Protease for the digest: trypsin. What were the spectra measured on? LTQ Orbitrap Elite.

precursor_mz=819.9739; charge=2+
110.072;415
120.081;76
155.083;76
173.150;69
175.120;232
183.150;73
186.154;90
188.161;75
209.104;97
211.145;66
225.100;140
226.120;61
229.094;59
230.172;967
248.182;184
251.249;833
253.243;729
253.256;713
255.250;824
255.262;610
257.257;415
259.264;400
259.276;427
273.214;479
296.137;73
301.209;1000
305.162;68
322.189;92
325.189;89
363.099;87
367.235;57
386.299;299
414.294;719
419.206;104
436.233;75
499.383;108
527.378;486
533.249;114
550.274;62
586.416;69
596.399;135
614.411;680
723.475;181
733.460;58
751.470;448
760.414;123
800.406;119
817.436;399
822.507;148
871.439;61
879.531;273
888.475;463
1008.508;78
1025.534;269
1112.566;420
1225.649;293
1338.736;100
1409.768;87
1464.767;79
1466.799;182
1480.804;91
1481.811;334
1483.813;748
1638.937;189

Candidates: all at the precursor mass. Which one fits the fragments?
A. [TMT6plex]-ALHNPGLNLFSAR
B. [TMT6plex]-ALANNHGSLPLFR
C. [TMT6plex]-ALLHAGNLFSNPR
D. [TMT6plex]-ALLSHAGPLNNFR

Option D.

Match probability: 0.99
Assigned peaks:
* 110.072 = immonium H
* 120.081 = immonium F
* 155.083 = internal-GP
* 175.120 = y1
* 183.150 = internal-PL-CO
* 209.104 = internal-HA
* 211.145 = internal-PL
* 225.100 = internal-SH
* 226.120 = internal-AGP
* 229.094 = internal-NN
* 230.172 = whole tag
* 273.214 = a1
* 296.137 = internal-SHA
* 301.209 = b1
* 305.162 = y2-NH3
* 322.189 = y2
* 325.189 = internal-PLN
* 386.299 = a2
* 414.294 = b2
* 419.206 = y3-NH3
* 436.233 = y3
* 499.383 = a3
* 527.378 = b3
* 533.249 = y4-NH3
* 550.274 = y4
* 586.416 = a4
* 596.399 = b4-H2O
* 614.411 = b4
* 723.475 = a5
* 733.460 = b5-H2O
* 751.470 = b5
* 760.414 = y6
* 800.406 = y7-NH3
* 817.436 = y7
* 822.507 = b6
* 871.439 = y8-NH3
* 879.531 = b7
* 888.475 = y8
* 1008.508 = y9-NH3
* 1025.534 = y9
* 1112.566 = y10
* 1225.649 = y11
* 1338.736 = y12
* 1638.937 = prec